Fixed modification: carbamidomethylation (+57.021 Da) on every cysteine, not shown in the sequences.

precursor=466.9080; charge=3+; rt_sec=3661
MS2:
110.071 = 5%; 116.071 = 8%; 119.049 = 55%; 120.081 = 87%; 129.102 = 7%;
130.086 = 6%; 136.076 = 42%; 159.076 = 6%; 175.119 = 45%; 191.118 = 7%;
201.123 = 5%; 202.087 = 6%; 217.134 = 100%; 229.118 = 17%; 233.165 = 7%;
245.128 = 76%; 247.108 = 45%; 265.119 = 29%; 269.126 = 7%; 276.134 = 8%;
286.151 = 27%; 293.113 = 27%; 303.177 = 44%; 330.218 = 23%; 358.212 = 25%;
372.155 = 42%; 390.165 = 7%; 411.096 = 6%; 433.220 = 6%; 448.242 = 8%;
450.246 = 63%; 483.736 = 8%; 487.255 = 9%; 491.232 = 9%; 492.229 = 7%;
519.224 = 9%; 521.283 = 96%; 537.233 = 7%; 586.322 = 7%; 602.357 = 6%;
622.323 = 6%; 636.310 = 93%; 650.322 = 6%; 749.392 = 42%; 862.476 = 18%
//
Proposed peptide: EYPFILDAFQR (99%)
Error: +3.0 ppm
Matched intensity: 80%
Bond coverage: 9 of 10
Organism: Homo sapiens
Observed mass: 1397.702 Da
Annotated peaks:
217.134 → int PF-CO
521.283 → y4
636.310 → y5
120.081 → imm. F
245.128 → int PF
450.246 → y3
175.119 → y1
303.177 → y2
372.155 → b3-H2O
136.076 → imm. Y
749.392 → y6
265.119 → a2
286.151 → y2-NH3
293.113 → b2
358.212 → int PFI
862.476 → y7
229.118 → int LD
519.224 → b4-H2O
276.134 → int FQ
586.322 → int PFILD
537.233 → b4
390.165 → b3
650.322 → b5
433.220 → y3-NH3
622.323 → a5
201.123 → int LD-CO

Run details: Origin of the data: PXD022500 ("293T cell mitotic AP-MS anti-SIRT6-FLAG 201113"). This one is from Homo sapiens. Experimental condition: strain: HEK293T; material: cells; treatment: paclitaxel (mitotic arrest); time: mitosis; medium: DMEM with 10% fetal bovine serum; extract: anti-FLAG immunoprecipitation, in-gel digest. The peptides result from digestion with trypsin. Instrument used: Q Exactive HF. Fragmentation used: HCD.